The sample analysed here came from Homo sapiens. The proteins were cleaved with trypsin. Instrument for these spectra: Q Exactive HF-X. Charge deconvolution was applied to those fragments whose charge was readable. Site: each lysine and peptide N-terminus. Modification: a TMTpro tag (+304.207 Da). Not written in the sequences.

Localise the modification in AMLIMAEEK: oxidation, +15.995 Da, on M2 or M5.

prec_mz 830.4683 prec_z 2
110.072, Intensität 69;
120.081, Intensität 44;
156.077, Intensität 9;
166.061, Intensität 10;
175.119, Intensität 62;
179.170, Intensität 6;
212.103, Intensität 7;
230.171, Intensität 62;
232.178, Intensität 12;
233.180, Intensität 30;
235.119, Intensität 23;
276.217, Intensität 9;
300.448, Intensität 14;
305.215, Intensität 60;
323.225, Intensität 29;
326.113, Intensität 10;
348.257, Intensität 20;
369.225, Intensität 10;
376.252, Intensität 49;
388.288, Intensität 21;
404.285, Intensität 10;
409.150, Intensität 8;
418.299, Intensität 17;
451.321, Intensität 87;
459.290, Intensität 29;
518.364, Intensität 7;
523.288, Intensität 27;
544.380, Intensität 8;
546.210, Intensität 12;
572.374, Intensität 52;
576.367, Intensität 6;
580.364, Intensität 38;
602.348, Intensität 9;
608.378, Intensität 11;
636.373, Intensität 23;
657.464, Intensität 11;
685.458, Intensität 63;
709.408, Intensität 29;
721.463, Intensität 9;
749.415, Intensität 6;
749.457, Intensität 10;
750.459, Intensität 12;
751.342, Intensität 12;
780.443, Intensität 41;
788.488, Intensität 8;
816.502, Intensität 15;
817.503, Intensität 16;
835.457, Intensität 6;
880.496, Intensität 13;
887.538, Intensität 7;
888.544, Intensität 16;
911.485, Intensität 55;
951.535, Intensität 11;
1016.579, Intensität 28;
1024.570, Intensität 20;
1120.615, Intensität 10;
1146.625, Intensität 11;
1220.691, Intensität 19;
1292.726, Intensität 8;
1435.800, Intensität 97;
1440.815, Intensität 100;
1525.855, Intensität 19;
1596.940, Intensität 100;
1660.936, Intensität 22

Localized to M2: AM(ox)LIMAEEK. ion(s): b(2) at 523.288, b(3) at 636.373 and y(5) at 911.485 | fits: M2 | does not fit: M5.

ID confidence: very strong, 99%
Ion assignments:
ion	m/z
y(1)	451.321
b(4)-CH4SO	685.458
whole tag	305.215
y(5)	911.485
b(3)-CH4SO	572.374
b(1)	376.252
y(4)	780.443
y(2)	580.364
y(3)	709.408
b(2)-CH4SO	459.290
b(7)-CH4SO	1016.579
b(2)	523.288
b(3)	636.373
a(1)	348.257
y(6)	1024.570
y(8)-CH4SO	1220.691
b(5)-CH4SO M+1	817.503
b(5)-CH4SO	816.502
b(5)	880.496
b(6)	951.535
a(3)	608.378
b(4)	749.457
a(4)	721.463
b(6)-CH4SO	887.538